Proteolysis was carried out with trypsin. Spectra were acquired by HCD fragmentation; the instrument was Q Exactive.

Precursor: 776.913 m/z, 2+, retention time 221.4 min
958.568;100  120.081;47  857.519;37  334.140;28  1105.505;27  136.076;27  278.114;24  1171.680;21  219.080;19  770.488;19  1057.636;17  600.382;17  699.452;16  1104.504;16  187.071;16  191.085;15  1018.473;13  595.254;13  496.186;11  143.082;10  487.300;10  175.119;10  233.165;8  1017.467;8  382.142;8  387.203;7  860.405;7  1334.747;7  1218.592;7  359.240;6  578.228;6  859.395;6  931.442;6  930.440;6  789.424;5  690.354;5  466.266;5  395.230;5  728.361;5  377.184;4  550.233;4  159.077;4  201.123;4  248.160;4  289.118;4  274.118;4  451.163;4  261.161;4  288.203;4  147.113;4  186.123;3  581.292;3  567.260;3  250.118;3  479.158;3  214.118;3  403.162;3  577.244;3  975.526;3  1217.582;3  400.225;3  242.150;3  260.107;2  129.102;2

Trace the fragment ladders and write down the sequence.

Precursor at m/z 776.913 and 2+, hence neutral mass 1551.811 Da.

y fragments, read from the C-terminus, starting with one water and one proton (19.018):
y1 175.119: +156.101 = R
y2 288.203: +113.084 = L/I
y3 359.240: +71.037 = A
y4 487.300: +128.060 = Q
y5 600.382: +113.082 = L/I
y6 699.452: +99.070 = V
y7 770.488: +71.036 = A
y8 857.519: +87.031 = S
y9 958.568: +101.049 = T
y10 1057.636: +99.068 = V
y11 1171.680: +114.044 = N
y12 1334.747: +163.067 = Y
Last y ion to MH+: 218.07 = a gap consistent with A + M(+15.99), or M + S

b series, read from the N-terminus, beginning at a proton (1.007):
b2 219.080: +218.073 = a gap consistent with A + M(+15.99), or M + S
b3 382.142: +163.062 = Y
b4 496.186: +114.044 = N
b5 595.254: +99.068 = V

The steps fix [218.073 Da]YNVTSAVLQALR, where a mass stands for residues that they leave open. L is written for L/I.

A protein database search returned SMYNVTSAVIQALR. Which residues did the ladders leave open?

218.073 Da is SM, whose residues add up to 218.073.
Total: 1551.808 Da calculated, 1551.811 Da from the precursor.

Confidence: firm
Peak identities:
imm. Y 136.076
internal SA 159.077
y(1)+ 175.119
internal NV-CO 186.123
a(2)+ 191.085
internal VT 201.123
internal NV 214.118
b(2)+ 219.080
internal IQ 242.150
internal YN-CO 250.118
internal YN 278.114
y(2)+ 288.203
y(3)+ 359.240
internal YNV 377.184
b(3)+ 382.142
b(4)-NH3+ 479.158
y(4)+ 487.300
b(4)+ 496.186
a(5)+ 567.260
b(5)-H2O+ 577.244
b(5)-NH3+ 578.228
b(5)+ 595.254
y(5)+ 600.382
y(6)+ 699.452
y(7)+ 770.488
y(8)+ 857.519
y(9)+ 958.568
y(10)+ 1057.636
y(11)+ 1171.680
y(12)+ 1334.747